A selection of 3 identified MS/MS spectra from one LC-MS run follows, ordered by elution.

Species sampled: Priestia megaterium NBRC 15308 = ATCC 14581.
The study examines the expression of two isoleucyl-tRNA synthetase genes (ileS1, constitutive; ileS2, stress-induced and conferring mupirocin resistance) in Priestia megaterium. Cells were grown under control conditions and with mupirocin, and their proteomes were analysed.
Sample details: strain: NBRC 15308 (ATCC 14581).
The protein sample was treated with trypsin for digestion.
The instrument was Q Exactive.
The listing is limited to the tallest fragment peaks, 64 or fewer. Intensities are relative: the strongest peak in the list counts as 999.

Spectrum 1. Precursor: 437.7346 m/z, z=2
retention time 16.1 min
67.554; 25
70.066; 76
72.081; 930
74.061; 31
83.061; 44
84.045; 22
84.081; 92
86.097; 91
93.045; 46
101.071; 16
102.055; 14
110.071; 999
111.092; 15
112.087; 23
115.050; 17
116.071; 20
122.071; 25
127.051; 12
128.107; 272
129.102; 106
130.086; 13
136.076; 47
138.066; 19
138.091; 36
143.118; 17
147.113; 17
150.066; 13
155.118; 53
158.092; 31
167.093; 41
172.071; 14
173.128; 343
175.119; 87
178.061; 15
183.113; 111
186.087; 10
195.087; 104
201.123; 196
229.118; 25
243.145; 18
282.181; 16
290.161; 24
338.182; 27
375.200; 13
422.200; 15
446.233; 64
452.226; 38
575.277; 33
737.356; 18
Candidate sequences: {"VTVEAAER": "85%"}
Error: -1.1 ppm
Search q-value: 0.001
Source protein: Phosphoenolpyruvate carboxylase (ppc, A0A0B6AKH4)
Location: 2-9
Order not shown by the fragments: V1-T2, A6-E7
Explained peaks:
72.08 → imm. V
74.06 → imm. T
84.05 → imm. E-18
102.06 → imm. E
112.09 → imm. R-17
158.09 → y1-17
173.13 → a2
175.12 → y1
183.11 → b2-18
201.12 → b2
229.12 → internal-VE
282.18 → b3-18
375.20 → y3
446.23 → y4
575.28 → y5

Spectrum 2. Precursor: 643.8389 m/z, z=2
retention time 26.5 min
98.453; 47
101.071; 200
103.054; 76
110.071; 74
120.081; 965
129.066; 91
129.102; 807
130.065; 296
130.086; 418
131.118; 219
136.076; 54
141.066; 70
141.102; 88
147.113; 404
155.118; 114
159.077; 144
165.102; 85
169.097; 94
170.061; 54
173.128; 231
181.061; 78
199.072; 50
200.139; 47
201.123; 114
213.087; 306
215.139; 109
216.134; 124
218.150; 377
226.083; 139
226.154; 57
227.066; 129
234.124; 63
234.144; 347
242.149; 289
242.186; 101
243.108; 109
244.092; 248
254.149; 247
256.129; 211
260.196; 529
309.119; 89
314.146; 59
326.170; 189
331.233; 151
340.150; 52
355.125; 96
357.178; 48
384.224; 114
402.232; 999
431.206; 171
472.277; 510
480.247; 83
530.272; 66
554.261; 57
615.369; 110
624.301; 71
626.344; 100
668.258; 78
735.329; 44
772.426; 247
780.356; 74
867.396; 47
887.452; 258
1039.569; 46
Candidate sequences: {"ASIQDGANQALAK": "95%"}
Error: +0.5 ppm
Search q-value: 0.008
Source protein: YtxH-like family protein (BG04_776, A0A0B6AIC0)
Location: 49-61
Order not shown by the fragments: A1-S2, I3-Q4, G6-A10
Explained peaks:
101.07 → imm. Q
129.10 → y1-18
130.09 → y1-17
141.07 → b2-18
147.11 → y1
159.08 → b2
200.14 → y2-18
201.12 → y2-17
218.15 → y2
243.11 → internal-GAN
244.09 → internal-DGA
254.15 → b3-18
314.15 → internal-ANQ
331.23 → y3
357.18 → internal-IQD
384.22 → internal-QALA
554.26 → b6-18
772.43 → y8
867.40 → b9-18
887.45 → y9

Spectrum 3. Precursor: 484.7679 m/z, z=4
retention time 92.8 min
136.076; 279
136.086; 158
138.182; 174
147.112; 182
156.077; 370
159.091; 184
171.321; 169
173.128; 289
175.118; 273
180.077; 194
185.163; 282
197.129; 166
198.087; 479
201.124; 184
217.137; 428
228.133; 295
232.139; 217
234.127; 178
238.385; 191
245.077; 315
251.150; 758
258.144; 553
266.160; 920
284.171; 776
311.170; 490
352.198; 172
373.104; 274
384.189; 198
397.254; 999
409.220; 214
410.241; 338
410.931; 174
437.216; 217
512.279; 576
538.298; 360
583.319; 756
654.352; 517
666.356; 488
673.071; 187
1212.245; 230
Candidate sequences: {"QSIVQQLKDELAADLHK": "90%"}
Error: -0.0 ppm
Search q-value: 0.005
Source protein: UPF0122 protein BG04_1133 (BG04_1133, A0A0B6AMU6)
Location: 79-95
Order not shown by the fragments: Q1-L11
Explained peaks:
147.11 → y1
173.13 → internal-SI-28
198.09 → b2-18
201.12 → internal-SI
228.13 → internal-VQ
245.08 → internal-DE
251.15 → internal-LH
266.16 → y2-18
284.17 → y2
311.17 → b3-18
397.25 → y3
410.24 → b4-18
512.28 → y4
538.30 → b5-18
583.32 → y5
654.35 → y6
666.36 → b6-18